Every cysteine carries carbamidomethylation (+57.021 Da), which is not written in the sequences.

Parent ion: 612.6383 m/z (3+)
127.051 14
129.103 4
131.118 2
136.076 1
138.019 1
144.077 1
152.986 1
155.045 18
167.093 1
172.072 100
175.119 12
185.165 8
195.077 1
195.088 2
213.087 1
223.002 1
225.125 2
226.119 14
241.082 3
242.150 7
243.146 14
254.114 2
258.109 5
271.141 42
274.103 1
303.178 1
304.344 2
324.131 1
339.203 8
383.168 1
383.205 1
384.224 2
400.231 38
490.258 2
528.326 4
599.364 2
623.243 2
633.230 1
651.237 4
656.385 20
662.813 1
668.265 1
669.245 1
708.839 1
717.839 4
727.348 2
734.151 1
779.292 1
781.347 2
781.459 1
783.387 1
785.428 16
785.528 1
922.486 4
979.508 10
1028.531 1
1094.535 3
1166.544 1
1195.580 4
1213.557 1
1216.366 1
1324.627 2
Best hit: GNVIQETDGHEGAKPQR, probability 99%
Elemental formula: C75H122N26O28; Monoisotopic mass: 1834.8922 Da; Intensity explained: 82%; Bonds covered: 15 of 16; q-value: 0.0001; Observed mass: 1834.893 Da
Marked peaks: 172.072 [b2]; 271.141 [b3]; 400.231 [y3]; 656.385 [y6]; 155.045 [b2-NH3]; 785.428 [y7]; 243.146 [a3]; 226.119 [int PQ]; 175.119 [y1]; 979.508 [y9]; 242.150 [int IQ]; 258.109 [int QE]; 922.486 [y8]; 1195.580 [y11]; 528.326 [y4]; 717.839 [y13-H2O^2]; 1094.535 [y10]; 254.114 [b3-NH3]; 1324.627 [y12]; 384.224 [b4]; 490.258 [y9^2]; 599.364 [y5]; 195.088 [int GH]; 383.205 [y3-NH3]; 324.131 [int GHE]; 783.387 [y14^2]; 144.077 [a2]; 274.103 [int TDG]; 167.093 [int GH-CO]; 662.813 [y12^2]; 303.178 [y2]

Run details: Cleavage enzyme: trypsin. Spectra were acquired on Q Exactive.